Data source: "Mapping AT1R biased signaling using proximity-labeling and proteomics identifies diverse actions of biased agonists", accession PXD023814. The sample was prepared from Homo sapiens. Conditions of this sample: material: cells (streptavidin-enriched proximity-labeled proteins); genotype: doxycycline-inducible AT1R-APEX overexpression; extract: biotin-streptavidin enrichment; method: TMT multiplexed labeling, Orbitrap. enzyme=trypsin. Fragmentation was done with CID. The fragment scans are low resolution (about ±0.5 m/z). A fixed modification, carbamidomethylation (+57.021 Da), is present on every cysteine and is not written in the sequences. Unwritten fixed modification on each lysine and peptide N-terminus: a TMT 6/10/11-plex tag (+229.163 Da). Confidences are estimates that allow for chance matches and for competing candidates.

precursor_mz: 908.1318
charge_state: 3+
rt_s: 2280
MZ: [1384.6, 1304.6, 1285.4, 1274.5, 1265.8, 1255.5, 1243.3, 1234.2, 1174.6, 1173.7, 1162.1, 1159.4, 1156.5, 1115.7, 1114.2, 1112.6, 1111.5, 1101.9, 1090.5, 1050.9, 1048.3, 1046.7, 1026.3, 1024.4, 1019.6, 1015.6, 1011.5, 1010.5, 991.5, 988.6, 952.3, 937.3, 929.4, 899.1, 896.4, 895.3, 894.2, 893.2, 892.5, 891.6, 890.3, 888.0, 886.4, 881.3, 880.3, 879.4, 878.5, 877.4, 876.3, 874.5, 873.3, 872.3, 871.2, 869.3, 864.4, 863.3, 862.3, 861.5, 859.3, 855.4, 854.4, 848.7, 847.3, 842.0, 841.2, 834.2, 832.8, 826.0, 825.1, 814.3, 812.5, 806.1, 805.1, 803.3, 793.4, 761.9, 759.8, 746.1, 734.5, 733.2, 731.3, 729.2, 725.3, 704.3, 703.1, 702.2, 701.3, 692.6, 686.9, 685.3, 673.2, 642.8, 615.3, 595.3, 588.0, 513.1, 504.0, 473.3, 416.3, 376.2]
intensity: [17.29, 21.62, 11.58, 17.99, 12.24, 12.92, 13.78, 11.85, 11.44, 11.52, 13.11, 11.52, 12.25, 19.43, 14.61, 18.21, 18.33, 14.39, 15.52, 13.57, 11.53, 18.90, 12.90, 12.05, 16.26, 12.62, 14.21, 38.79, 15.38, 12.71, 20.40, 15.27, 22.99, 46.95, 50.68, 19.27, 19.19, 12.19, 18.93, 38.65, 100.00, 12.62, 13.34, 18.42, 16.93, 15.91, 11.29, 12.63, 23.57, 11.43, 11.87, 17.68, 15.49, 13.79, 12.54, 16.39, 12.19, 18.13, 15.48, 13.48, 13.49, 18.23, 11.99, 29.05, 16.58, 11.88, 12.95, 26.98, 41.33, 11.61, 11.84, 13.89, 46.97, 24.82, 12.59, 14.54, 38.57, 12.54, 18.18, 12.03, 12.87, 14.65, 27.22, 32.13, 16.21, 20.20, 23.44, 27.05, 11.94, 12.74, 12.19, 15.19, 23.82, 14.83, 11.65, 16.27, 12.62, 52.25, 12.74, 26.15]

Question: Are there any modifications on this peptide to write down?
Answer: Negative.

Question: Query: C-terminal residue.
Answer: R (arginine).

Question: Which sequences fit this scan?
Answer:
1. LEEQLSINVYDYNCHVDLIR | 95%

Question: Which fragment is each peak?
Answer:
615.3 y5
1026.3 y8
1304.6 y10
734.5 y11++
729.2 b4
929.4 b6
1156.5 b8
1255.5 b9
1274.5 b19++

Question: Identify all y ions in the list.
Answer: y5, y8, y10 and y11.

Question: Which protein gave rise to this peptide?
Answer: Spliceosome associated factor 3, U4/U6 recycling protein (SART3, Q15020), residues 101 to 120.